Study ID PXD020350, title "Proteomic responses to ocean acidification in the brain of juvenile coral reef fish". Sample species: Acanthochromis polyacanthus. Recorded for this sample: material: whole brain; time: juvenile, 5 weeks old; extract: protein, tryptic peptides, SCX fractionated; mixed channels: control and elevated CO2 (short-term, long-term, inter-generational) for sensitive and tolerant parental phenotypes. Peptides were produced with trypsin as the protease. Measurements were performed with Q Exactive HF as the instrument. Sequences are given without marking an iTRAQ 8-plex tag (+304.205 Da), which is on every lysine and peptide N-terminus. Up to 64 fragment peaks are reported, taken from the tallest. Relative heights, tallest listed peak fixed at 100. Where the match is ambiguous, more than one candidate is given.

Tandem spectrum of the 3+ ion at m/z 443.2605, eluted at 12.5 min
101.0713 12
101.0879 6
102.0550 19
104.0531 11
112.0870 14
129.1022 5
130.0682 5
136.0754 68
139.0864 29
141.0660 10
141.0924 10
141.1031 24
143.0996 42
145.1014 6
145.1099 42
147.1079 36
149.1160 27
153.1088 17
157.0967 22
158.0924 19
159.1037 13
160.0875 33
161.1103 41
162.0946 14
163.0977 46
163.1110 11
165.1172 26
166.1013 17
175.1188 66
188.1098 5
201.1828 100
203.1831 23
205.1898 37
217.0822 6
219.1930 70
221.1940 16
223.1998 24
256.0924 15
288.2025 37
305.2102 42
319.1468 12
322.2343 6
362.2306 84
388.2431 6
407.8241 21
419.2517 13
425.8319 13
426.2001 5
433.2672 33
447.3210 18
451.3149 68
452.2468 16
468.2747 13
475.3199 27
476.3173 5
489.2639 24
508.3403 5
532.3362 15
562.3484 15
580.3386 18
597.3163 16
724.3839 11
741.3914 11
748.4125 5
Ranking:
1. GLGTDEK (confidence 95%)
Molecular formula: C43[13C]14H98N14[15N]2O19
Error: -0.6 ppm
Observed mass: 1326.760 Da
Assigned peaks:
362.2306: b1
451.3149: y1
305.2102: tag ion
475.3199: b2
102.0550: imm(E)
447.3210: a2
532.3362: b3
562.3484: y2-H2O
748.4125: b5